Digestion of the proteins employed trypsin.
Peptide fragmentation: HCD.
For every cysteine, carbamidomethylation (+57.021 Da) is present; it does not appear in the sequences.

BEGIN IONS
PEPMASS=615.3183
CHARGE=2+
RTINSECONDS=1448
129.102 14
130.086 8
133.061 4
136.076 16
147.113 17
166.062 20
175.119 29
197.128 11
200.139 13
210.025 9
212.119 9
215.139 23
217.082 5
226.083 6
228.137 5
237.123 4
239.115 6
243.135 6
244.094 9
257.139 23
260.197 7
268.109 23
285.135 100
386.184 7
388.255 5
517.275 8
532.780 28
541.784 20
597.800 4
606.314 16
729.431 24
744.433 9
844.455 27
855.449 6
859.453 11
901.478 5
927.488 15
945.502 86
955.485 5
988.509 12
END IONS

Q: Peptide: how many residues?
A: Its length is 10 residues.

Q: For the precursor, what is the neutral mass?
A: Neutral mass: 1228.622 Da; formula: (m/z − 1.00728) × 2.

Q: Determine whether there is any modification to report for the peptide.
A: No.

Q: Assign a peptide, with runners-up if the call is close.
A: FHTDIVLNDR (prob. 99%)

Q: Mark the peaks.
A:
- 285.14: b2
- 945.50: y8
- 175.12: y1
- 532.78: y9-H2O 2+
- 844.46: y7
- 729.43: y6
- 257.14: a2
- 541.78: y9 2+
- 606.31: parent-H2O 2+
- 927.49: y8-H2O
- 200.14: LN-CO internal
- 517.28: y4
- 386.18: b3
- 239.12: HT internal
- 228.14: LN internal
- 217.08: TD internal

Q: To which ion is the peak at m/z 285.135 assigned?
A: m/z 285.135 corresponds to b2, i.e. the first 2 residues (FH), charge 1+.

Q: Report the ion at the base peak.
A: m/z 285.135, ion b2, the first 2 residues (FH), charge 1+.

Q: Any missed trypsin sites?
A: Count: 0.

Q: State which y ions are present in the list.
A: y1, y4, y6, y7, y8 and y9.